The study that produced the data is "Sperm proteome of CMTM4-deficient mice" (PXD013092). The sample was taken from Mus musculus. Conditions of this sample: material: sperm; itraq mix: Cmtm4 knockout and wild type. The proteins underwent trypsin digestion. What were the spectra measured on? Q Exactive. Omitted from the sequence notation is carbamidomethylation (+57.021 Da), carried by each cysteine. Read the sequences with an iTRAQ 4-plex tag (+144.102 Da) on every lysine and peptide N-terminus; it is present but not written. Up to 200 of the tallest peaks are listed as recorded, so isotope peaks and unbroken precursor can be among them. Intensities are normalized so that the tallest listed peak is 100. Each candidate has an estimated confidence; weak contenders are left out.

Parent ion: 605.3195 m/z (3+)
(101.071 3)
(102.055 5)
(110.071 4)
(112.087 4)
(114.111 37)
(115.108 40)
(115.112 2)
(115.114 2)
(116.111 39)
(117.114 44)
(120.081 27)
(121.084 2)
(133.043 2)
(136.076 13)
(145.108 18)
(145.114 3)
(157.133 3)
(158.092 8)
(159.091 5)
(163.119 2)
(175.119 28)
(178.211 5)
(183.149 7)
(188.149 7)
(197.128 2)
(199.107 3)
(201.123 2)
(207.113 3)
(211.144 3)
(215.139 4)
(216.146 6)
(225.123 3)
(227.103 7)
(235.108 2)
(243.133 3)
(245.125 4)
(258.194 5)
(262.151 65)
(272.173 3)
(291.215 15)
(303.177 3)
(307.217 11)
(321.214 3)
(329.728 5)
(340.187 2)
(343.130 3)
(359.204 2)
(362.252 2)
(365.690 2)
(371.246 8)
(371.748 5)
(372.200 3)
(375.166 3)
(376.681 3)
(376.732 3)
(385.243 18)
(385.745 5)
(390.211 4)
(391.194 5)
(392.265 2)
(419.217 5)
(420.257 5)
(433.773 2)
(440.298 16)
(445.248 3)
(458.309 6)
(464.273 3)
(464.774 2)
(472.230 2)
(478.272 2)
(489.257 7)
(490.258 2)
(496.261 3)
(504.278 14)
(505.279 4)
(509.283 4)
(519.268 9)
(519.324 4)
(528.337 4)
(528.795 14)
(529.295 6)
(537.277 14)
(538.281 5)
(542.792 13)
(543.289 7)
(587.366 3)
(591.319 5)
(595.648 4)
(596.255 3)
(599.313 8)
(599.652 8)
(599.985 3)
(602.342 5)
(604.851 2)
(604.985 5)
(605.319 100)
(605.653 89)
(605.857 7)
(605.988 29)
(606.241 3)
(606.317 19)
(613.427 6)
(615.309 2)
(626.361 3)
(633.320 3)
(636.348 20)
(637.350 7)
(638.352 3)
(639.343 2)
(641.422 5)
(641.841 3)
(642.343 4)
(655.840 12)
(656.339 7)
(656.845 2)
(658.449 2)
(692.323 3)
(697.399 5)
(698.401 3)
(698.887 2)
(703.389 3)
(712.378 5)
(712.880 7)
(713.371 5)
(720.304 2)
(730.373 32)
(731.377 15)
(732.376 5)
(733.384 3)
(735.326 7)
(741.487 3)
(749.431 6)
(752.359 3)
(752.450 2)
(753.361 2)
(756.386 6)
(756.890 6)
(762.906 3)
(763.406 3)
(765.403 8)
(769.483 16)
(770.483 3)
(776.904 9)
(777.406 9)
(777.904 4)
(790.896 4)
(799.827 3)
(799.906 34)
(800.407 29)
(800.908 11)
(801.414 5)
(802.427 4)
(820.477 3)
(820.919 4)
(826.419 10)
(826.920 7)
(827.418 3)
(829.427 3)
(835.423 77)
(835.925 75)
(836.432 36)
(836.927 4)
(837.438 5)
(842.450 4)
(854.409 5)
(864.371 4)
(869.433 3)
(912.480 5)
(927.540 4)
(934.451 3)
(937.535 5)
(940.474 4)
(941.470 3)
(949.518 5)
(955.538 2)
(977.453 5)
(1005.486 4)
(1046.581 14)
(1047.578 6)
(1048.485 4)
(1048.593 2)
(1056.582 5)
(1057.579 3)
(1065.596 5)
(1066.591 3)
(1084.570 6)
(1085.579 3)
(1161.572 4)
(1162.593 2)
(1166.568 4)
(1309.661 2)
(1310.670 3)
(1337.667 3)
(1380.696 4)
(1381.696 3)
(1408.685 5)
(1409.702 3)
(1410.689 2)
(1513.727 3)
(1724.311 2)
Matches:
1. ASSFVLALEPELESR + a sodium ion in place of a proton (+21.982 Da) (site open) (probable)
Protein: Dolichyl-diphosphooligosaccharide--protein glycosyltransferase subunit 1 (Rpn1, Q91YQ5)
Observed mass: 1812.937 Da
Annotation: imm E = 102.055, imm R-NH3 = 112.087, reporter ion = 114.111, reporter ion = 115.108, reporter ion = 115.112, reporter ion = 115.114, reporter ion = 116.111, reporter ion = 117.114, imm F = 120.081, imm F isotope = 121.084, tag ion = 145.108, y1-NH3 = 158.092, y1 = 175.119, a1 = 188.149, b1 = 216.146, y2-NH3 = 245.125, y2 = 262.151, b2 = 303.177, int. PEL = 340.187, y6++ = 365.690, b3-H2O = 372.200, b3 = 390.211, y3 = 391.194, y4 = 504.278, y4 isotope = 505.279, a4 = 509.283, b4-H2O = 519.268, b4 = 537.277, b4 isotope = 538.281, precursor-H2O+++ = 599.313, precursor-H2O+++ isotope = 599.652, precursor-H2O+++ 2nd isotope = 599.985, precursor+++ = 605.319, precursor+++ isotope = 605.653, precursor+++ 2nd isotope = 605.988, precursor+++ 3rd isotope = 606.317, y5-H2O = 615.309, y5 = 633.320, b5 = 636.348, b5 isotope = 637.350, b5 2nd isotope = 638.352, y11++ = 639.343, y12++ = 712.880, y6 = 730.373, y6 isotope = 731.377, y6 2nd isotope = 732.376, y6 3rd isotope = 733.384, b6 = 749.431, y13++ = 756.386, y13++ isotope = 756.890, y14-H2O++ = 790.896, y14++ = 799.906, y14++ isotope = 800.407, y14++ 2nd isotope = 800.908, y14++ 3rd isotope = 801.414, y7-NH3 = 864.371, y8-NH3 = 977.453, y9-NH3 = 1048.485, a9 = 1056.582, a9 isotope = 1057.579, b9 = 1084.570, b9 isotope = 1085.579, y10-NH3 = 1161.572, b11 = 1310.670